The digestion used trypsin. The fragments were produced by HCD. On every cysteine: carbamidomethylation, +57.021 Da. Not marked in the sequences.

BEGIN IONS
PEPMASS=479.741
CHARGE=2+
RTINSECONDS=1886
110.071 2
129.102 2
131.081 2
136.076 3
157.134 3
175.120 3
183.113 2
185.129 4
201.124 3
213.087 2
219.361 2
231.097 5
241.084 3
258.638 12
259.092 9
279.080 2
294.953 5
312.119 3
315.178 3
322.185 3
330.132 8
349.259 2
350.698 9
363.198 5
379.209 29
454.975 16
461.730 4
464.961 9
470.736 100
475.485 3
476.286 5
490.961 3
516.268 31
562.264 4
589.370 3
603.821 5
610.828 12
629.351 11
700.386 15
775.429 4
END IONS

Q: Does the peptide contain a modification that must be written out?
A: No, none to report.

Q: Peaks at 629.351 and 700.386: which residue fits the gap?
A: The match is alanine (A): gap 71.035, residue mass 71.037.

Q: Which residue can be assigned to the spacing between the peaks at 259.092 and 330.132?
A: The match is alanine (A): gap 71.040, residue mass 71.037.

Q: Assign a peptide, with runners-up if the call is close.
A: EEALHGFR
Confidence: high

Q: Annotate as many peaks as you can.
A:
175.120  y1
322.185  y2
379.209  y3
516.268  y4
258.638  y4^2
629.351  y5
315.178  y5^2
700.386  y6
350.698  y6^2
259.092  b2
330.132  b3
241.084  b2-H2O
312.119  b3-H2O
562.264  b5-H2O
231.097  a2
470.736  prec-H2O^2
157.134  internal-AL-CO
185.129  internal-AL
110.071  H immonium

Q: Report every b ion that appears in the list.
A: b2 and b3.